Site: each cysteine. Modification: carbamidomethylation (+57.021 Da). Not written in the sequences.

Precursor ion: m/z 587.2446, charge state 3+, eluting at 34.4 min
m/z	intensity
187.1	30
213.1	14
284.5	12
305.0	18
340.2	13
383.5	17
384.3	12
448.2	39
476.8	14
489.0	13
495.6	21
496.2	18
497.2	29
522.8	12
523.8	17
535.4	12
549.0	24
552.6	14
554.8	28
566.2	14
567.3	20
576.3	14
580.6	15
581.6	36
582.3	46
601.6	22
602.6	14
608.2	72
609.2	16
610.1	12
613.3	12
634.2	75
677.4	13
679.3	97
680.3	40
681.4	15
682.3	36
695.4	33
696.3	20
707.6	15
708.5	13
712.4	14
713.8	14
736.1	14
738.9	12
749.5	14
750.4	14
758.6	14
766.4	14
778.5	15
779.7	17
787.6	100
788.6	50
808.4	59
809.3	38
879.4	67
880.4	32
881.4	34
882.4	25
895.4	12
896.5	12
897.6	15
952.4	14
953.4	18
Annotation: 187.1 = b(2); 340.2 = y(6)++; 448.2 = y(4); 476.8 = b(10)++; 581.6 = precursor-H2O+++; 608.2 = y(5); 609.2 = y(5) iso1; 679.3 = y(6); 680.3 = y(6) iso1; 682.3 = b(7); 738.9 = y(14)++; 787.6 = y(15)++; 808.4 = y(7); 809.3 = y(7) iso1; 879.4 = y(8); 880.4 = y(8) iso1; 881.4 = b(9); 882.4 = b(9) iso1; 952.4 = b(10)
Putative peptide: ADPDGPEAQAEACSGER
Posterior probability: 99%
Competing matches: n/a
Molecular formula: C68H106N22O31S
Calculated mass: 1758.7115 Da
Mass error: +0.3 ppm
Matched intensity: 48%
Backbone bonds with an ion: 8 of 16
Species: Homo sapiens
Neutral mass: 1758.712 Da
Order taken from the database: A1-D2, D4-E7, A8-Q9, S14-R17

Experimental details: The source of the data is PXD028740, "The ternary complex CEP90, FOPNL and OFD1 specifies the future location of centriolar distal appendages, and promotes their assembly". Sample from Homo sapiens. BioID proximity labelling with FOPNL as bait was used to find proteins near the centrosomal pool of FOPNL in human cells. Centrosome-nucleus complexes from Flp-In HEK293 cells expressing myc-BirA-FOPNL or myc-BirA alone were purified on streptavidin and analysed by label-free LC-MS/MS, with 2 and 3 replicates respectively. The protease used was trypsin. Spectra from Orbitrap Fusion, fragmentation method CID. Fragment masses are of low resolution, good to about 0.5 m/z.